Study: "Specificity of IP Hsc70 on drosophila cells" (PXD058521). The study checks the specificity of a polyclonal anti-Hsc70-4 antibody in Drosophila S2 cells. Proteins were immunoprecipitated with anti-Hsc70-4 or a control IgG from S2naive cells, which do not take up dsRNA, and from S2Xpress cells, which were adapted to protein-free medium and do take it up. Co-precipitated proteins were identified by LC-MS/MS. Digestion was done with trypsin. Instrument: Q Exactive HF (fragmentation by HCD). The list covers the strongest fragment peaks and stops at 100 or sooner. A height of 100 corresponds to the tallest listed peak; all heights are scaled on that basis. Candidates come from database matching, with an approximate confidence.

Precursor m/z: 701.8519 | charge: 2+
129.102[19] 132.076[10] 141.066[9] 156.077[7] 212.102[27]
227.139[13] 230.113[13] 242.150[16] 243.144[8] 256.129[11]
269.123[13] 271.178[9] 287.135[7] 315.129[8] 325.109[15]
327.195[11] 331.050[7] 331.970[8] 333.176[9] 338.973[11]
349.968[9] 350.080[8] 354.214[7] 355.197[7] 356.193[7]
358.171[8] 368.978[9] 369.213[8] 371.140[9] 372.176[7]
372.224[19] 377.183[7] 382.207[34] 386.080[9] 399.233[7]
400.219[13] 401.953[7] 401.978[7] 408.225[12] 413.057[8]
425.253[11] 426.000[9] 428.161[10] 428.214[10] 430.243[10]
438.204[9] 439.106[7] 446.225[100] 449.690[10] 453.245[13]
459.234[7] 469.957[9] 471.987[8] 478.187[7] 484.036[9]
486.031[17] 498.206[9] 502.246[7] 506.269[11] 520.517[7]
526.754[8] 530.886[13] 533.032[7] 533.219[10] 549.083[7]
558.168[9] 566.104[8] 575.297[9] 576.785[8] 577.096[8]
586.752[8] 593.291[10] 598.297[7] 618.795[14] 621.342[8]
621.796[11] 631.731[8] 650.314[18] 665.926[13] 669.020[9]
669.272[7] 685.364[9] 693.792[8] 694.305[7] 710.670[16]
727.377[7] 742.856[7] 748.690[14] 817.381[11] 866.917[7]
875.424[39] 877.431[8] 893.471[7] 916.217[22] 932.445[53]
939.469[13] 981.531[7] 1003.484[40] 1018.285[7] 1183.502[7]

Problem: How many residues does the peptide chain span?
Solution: Number of residues: 15.

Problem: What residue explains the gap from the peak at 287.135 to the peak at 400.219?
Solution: The match is leucine or isoleucine (L/I): gap 113.084, residue mass 113.084.

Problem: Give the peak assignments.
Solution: 129.102 y_1-H2O+, 141.066 b_2-H2O+, 212.102 b_3-H2O+, 230.113 b_3+, 242.150 internal AGL, 269.123 b_4-H2O+, 287.135 b_4+, 333.176 y_3+, 372.224 a_5+, 382.207 b_5-H2O+, 400.219 b_5+, 428.214 y_4-H2O+, 446.225 y_4+, 453.245 b_6-H2O+, 502.246 y_10++, 593.291 y_5+, 650.314 y_6+, 875.424 y_8+, 932.445 y_9+, 939.469 b_11-H2O+, 1003.484 y_10+

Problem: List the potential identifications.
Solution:
1) GTAGLAGPQGFP[Oxidation]GEK (prob. 0.90)

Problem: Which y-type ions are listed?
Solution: y3, y4, y5, y6, y8, y9 and y10.